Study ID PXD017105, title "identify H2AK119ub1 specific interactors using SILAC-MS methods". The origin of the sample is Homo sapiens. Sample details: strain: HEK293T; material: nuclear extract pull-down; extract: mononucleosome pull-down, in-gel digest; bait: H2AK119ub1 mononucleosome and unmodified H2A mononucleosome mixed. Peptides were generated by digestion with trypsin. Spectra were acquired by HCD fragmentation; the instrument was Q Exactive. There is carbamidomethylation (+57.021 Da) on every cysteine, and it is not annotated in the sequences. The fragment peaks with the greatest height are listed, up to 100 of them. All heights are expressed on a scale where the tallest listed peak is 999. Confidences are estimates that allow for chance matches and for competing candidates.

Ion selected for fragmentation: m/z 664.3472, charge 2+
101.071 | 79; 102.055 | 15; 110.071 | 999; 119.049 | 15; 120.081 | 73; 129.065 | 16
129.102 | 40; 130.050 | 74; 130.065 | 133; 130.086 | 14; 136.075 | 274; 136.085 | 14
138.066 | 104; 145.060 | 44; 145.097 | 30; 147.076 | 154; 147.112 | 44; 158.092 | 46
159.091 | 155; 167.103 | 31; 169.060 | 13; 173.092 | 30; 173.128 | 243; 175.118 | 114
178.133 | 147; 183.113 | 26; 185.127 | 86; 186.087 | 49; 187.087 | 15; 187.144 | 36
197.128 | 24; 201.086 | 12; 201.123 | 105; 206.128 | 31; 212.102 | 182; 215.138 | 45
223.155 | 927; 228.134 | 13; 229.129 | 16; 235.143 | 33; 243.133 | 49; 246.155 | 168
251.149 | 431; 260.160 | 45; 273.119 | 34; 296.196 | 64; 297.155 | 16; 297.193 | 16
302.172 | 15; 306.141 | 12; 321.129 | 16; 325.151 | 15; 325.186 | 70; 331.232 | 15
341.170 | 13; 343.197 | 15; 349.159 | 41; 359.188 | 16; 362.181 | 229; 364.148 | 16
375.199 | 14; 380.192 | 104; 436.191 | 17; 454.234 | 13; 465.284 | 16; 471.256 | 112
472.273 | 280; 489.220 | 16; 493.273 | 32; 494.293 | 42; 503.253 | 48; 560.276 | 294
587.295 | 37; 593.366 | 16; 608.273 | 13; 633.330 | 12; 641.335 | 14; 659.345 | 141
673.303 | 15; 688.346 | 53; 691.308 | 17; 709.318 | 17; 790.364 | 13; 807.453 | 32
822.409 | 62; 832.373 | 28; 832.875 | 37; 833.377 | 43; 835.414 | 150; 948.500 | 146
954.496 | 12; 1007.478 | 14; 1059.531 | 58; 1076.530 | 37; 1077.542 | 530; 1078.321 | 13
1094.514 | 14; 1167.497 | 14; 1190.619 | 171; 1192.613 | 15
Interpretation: HIEIFTDLSSR(+10.01) [high, 99%]
Modified residues: a heavy SILAC label on R11
Calculated mass: 1326.6807 Da
Precursor mass error: -0.7 ppm
Cleavages seen: 9 of 10
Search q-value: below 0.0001
Source protein: X-ray repair cross-complementing protein 5 (XRCC5, P13010)
Neutral mass: 1326.680 Da
Ion assignments: Imm-E = 102.055 | Imm-H = 110.071 | Imm-F = 120.081 | LS-CO internal = 173.128 | LS-H2O internal = 183.113 | y1 = 185.127 | LS internal = 201.123 | IE-CO internal = 215.138 | a2 = 223.155 | IE internal = 243.133 | b2 = 251.149 | y3 = 359.188 | b3-H2O = 362.181 | FTD internal = 364.148 | b3 = 380.192 | y4 = 472.273 | b4 = 493.273 | y5 = 587.295 | y6 = 688.346 | y7 = 835.414 | y8 = 948.500 | y9-H2O = 1059.531 | y9 = 1077.542 | y10 = 1190.619